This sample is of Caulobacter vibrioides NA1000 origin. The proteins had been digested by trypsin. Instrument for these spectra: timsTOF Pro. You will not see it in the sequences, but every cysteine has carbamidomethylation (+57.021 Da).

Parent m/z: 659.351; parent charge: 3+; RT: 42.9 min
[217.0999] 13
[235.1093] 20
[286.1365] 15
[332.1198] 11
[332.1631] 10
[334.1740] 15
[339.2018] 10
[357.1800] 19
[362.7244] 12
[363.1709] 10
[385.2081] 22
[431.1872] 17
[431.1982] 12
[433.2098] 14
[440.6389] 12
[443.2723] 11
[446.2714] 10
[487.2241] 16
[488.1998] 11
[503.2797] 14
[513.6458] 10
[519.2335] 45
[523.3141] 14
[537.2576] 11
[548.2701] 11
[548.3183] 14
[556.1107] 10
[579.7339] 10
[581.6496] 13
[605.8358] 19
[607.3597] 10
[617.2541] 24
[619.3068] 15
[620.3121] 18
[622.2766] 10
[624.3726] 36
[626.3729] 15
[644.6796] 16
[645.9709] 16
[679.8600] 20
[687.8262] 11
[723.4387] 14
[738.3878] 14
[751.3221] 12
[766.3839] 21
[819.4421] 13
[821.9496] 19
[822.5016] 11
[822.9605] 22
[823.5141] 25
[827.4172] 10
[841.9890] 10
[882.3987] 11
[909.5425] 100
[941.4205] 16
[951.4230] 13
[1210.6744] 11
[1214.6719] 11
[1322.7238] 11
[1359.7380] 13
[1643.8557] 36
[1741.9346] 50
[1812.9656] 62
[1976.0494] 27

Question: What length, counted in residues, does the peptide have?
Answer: 18 residues long.

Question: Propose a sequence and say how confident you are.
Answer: {"YAVDAVFDSVSVVTTFKK": 0.98}

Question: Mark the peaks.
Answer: {"y4": 523.3141, "y5": 624.3726, "y6": 723.4387, "y7": 822.5016, "y8": 909.5425, "y10^2": 548.3183, "y11": 1210.6744, "y11^2": 605.8358, "y15^2": 821.9496, "y16": 1741.9346, "y17": 1812.9656, "b2": 235.1093, "b3": 334.1740, "b6": 619.3068, "b7": 766.3839, "y8-H2O^2": 446.2714, "b2-H2O": 217.0999, "b4-H2O": 431.1872, "internal-AVD": 286.1365, "internal-VDAV": 385.2081, "internal-DAVF": 433.2098}

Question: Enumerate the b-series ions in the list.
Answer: b2, b3, b6 and b7.

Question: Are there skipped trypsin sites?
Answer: 1 left uncut: after K17.